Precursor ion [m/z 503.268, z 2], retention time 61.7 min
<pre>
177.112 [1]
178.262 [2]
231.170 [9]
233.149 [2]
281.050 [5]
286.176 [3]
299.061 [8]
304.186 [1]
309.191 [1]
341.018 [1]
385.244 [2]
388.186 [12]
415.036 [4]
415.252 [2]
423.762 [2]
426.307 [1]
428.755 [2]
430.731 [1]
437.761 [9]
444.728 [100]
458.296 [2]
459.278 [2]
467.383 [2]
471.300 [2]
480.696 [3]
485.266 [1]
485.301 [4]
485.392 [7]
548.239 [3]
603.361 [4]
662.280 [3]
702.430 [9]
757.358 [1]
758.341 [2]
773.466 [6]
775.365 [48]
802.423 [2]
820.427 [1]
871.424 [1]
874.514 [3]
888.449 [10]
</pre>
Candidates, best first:
1. IM(ox)DATNILV 0.99
PTMs: oxidation on M2 | Cleavages seen: 4 of 8 | Organism: Homo sapiens | Measured neutral mass: 1004.521 Da | Residues whose order the peaks leave open: I1-T5
Ions assigned: y2 231.170, y4 458.296, b5 548.239, b6 662.280, b7-H2O 757.358, b7-NH3 758.341, b7 775.365, b8-NH3 871.424, b8 888.449
Likely interfering peptide: RLLGYVATL (2+, m/z 503.31): y2 233.149, y3 304.186, b5 603.361, b6 702.430, b7 773.466, b8 874.514

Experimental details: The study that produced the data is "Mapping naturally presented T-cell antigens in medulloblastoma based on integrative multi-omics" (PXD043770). Sample origin: Homo sapiens. Sample conditions: material: brain tumor tissue; clinical group: medulloblastoma; extract: HLA class I immunoprecipitation (W6/32). No protease was added before measurement. The peptide ions were fragmented by CID; the mass spectrometer was Orbitrap Fusion Lumos.